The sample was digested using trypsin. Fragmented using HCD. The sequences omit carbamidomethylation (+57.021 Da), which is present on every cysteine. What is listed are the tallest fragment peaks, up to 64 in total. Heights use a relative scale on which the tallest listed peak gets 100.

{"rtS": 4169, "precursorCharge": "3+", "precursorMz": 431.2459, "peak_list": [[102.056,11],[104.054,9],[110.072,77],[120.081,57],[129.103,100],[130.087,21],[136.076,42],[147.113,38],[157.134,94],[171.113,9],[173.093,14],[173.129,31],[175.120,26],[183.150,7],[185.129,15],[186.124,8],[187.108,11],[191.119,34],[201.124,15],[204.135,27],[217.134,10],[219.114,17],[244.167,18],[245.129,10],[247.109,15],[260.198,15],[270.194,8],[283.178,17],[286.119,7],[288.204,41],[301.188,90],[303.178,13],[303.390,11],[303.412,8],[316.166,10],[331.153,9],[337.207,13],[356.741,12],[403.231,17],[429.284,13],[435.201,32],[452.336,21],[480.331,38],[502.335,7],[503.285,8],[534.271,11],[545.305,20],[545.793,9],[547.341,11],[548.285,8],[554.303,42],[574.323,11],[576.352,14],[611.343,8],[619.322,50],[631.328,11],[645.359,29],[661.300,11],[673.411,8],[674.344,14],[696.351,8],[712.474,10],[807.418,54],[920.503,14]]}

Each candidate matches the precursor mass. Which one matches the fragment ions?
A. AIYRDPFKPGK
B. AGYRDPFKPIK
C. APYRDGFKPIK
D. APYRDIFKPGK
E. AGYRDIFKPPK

Answer: A
b and y ions matched: 10 for A, 2 for B, 2 for C, 5 for D and 3 for E.

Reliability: 99%
Interpreted peaks:
  129.103 y1-H2O
  157.134 a2
  301.188 y3
  120.081 imm F
  619.322 b5
  554.303 y9++
  136.076 imm Y
  147.113 y1
  435.201 int. YRD
  204.135 y2
  130.087 y1-NH3
  283.178 y3-H2O
  185.129 b2
  576.352 y5
  429.284 y4
  337.207 y6++
  187.108 y2-NH3
  545.793 y9-NH3++
  673.411 y6
  186.124 y2-H2O
  548.285 int. IYRD